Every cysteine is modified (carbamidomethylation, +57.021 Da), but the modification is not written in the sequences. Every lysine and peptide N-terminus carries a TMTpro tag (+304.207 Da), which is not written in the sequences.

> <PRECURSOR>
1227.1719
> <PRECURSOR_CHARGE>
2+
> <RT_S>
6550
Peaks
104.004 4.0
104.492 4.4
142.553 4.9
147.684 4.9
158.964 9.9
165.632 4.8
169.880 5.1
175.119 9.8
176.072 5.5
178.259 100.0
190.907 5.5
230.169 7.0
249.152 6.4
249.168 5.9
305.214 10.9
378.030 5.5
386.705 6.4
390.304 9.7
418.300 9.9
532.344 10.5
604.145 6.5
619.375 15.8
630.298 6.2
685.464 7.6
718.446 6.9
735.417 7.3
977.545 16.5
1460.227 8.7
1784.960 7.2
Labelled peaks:
| m/z | ion |
|---|---|
| 175.119 | y1 |
| 735.417 | y6 |
| 977.545 | y8 |
| 418.300 | b1 |
| 532.344 | b2 |
| 619.375 | b3 |
| 718.446 | b4 |
| 390.304 | a1 |
| 305.214 | tag ion |
Assignment: INSVSSGLAEVDLETFLQAR
ID confidence: 90%
Mods: only the fixed ones | Theoretical neutral mass: 2452.3134 Da | Precursor error: +6.5 ppm | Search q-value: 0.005 | Taxon: Mus musculus | Neutral mass: 2452.329 Da

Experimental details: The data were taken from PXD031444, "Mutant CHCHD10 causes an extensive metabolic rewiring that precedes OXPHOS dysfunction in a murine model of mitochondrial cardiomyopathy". Taxonomy: Mus musculus. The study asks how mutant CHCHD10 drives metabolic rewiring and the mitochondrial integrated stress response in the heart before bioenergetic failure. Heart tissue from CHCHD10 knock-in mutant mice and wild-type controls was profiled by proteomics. Experimental condition: material: heart. The enzyme used for digestion was trypsin. Instrument = Orbitrap Fusion Lumos; fragmentation = HCD.